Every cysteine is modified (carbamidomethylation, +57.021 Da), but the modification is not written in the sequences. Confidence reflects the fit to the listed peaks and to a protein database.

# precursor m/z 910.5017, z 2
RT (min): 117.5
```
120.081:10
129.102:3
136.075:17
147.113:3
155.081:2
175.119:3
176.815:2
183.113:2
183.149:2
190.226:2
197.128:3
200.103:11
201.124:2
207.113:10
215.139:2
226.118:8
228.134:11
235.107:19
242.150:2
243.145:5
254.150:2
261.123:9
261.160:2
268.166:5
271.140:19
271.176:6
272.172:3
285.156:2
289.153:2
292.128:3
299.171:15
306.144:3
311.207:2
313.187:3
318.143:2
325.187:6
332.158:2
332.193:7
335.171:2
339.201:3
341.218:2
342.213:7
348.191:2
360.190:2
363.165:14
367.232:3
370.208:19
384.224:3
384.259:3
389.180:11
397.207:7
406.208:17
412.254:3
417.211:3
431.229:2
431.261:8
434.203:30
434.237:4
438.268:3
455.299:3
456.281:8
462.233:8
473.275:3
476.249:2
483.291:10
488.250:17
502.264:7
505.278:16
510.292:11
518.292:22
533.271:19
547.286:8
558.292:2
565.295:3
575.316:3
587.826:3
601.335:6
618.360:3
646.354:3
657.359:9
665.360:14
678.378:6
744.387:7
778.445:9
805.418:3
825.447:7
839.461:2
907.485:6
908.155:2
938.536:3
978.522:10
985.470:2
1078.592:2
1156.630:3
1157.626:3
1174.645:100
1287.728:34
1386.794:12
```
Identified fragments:
120.081 → imm. F
129.102 → y1-H2O
136.075 → imm. Y
147.113 → y1
197.128 → int(PV)
200.103 → int(AAG)
207.113 → a2
228.134 → int(GAV)
235.107 → b2
261.160 → int(LF)
268.166 → int(PVA)
271.140 → int(AAGA)
285.156 → int(VGQ)
299.171 → int(AGAV)
306.144 → b3
332.193 → y3
335.171 → a4
341.218 → int(GAVL)
348.191 → int(LFS)
363.165 → b4
397.207 → int(PVAE)
406.208 → a5
431.261 → y4
434.203 → b5
505.278 → a6
510.292 → int(PVAEL)
518.292 → y5
533.271 → b6
587.826 → y11 2+
618.360 → a7
646.354 → b7
657.359 → int(PVAELF)
665.360 → y6
778.445 → y7
907.485 → y8
978.522 → y9
1156.630 → y11-H2O
1157.626 → y11-NH3
1174.645 → y11
1287.728 → y12
1386.794 → y13
Sequence: YAAGAVLPVAELFSVGQK
Certainty: high
Mods: none; Formula: C85H134N20O24; Calculated mass: 1818.9880 Da; Error: +0.5 ppm; Explained intensity: 67%; Bonds covered: 14 of 17; Order taken from the database: Y1-A2, P8-V9, G16-Q17

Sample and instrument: The peptides result from digestion with trypsin. The mass spectrometer used for acquisition was Q Exactive HF.